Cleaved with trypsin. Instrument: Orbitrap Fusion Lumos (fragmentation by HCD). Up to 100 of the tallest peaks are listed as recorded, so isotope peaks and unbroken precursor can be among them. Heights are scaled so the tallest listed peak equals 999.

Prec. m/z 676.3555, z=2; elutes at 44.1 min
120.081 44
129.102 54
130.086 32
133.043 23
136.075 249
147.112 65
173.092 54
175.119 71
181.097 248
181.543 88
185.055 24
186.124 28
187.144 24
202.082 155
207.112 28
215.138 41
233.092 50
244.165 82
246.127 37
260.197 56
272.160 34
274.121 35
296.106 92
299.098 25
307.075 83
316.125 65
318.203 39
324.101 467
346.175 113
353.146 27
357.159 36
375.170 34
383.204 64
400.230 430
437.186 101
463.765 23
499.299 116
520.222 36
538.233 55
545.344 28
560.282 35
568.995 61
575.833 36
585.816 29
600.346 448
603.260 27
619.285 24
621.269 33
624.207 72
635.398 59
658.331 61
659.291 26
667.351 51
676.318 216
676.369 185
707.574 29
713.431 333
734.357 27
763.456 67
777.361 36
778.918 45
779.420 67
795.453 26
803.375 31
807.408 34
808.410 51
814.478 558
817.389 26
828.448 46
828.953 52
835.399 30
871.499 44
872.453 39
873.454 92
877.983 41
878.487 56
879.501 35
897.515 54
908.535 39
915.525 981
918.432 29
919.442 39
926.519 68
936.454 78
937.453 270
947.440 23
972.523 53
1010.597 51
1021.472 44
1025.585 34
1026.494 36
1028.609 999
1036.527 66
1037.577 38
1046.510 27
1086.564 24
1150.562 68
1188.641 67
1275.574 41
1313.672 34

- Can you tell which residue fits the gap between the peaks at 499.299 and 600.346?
  Gap 101.047: threonine (T), residue mass 101.048.

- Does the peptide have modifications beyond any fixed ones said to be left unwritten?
  Yes. To be listed: carbamidomethylation on C2.

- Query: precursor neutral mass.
  Applying (m/z − 1.00728) × 2 yields 1350.696 Da.

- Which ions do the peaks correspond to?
  175.119 y1+ +R
400.230 y3+ +PQ
499.299 y4+ +V
600.346 y5+ +T
713.431 y6+ +L
814.478 y7+ +T
915.525 y8+ +T
1028.609 y9+ +L
1188.641 y10+ +C(cam)
324.101 b2+ +YC(cam)
437.186 b3+ +L
538.233 b4+ +T
383.204 y3-NH3+
897.515 y8-H2O+
1010.597 y9-H2O+
585.816 y10-H2O++
520.222 b4-H2O+
621.269 b5-H2O+
734.357 b6-H2O+
835.399 b7-H2O+
296.106 a2+
667.351 precursor-H2O++
187.144 internal LT-CO
215.138 internal LT
246.127 internal C(cam)L-CO
274.121 internal C(cam)L
357.159 internal C(cam)LT-H2O
375.170 internal C(cam)LT
133.043 imm. C(cam)
136.075 imm. Y

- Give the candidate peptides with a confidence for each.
  YC(cam)LTTLTVPQR - very strong
Likely also present: SNNVEM(ox)DWVLK, 2+, precursor 675.82. Ions: y1+ 147.112, b2+ 202.082, y2+ 260.197, b3+ 316.125, y4+ 545.344, y6+ 807.408, y7+ 936.454